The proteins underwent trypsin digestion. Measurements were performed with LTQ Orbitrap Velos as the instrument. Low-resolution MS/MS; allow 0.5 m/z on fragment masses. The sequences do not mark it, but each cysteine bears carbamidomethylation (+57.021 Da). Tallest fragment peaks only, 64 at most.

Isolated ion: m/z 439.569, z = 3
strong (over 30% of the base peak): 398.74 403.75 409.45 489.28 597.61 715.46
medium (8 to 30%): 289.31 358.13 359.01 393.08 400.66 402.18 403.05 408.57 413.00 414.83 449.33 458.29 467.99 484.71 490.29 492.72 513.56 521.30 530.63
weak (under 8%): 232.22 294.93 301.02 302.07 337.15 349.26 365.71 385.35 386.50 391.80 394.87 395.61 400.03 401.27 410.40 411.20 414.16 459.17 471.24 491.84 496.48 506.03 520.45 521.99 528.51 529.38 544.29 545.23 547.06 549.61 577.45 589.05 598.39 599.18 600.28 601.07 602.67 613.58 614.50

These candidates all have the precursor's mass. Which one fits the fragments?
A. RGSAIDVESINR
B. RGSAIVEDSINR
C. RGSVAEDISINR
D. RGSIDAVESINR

C
Compare the matched b and y ions: 8 for A, 6 for B, 15 for C and 11 for D.

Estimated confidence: 99%
Annotation:
* 289.31 = y2
* 402.18 = y3
* 489.28 = y4
* 600.28 = b6
* 715.46 = b7
* 358.13 = b7^2
* 458.29 = b9^2
* 449.33 = b9-18^2
* 414.83 = b8^2 or y7-18^2
* 490.29 = y4 13C